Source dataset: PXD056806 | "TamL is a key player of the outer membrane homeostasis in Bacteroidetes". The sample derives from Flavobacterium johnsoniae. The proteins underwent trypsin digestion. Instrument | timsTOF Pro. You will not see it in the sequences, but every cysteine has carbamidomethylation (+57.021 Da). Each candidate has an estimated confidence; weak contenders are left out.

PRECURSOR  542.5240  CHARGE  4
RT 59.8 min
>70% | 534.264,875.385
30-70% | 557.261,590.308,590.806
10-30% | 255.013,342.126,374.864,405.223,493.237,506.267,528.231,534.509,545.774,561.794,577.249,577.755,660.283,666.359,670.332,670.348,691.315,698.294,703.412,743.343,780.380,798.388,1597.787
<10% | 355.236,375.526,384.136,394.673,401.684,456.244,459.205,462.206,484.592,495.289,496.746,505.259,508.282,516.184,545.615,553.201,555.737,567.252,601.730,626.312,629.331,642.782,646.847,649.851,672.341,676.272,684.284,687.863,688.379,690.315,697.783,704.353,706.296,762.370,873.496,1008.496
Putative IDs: {"RTFEPEDIGPNIQLHMNR": 0.99}
Monoisotopic mass: 2166.0640 Da; Precursor error: +1.3 ppm; Intensity explained: 52%; Bonds covered: 9 of 17; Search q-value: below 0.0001; Measured neutral mass: 2166.067 Da; Order not fixed by the main ion series: R1-F3, P5-E6, P10-N11, I12-Q13, H15-R18
Fragment annotation:
557.261 y4
670.348 y5
456.244 y7++
561.794 y9++
374.864 y9+++
590.308 y10++
646.847 y11++
704.353 y12++
405.223 b3
534.264 b4
875.385 b7
1008.496 y8-NH3
743.343 b6-NH3
506.267 a4
342.126 internal-PED
355.236 internal-IQL
590.806 y10++ isotope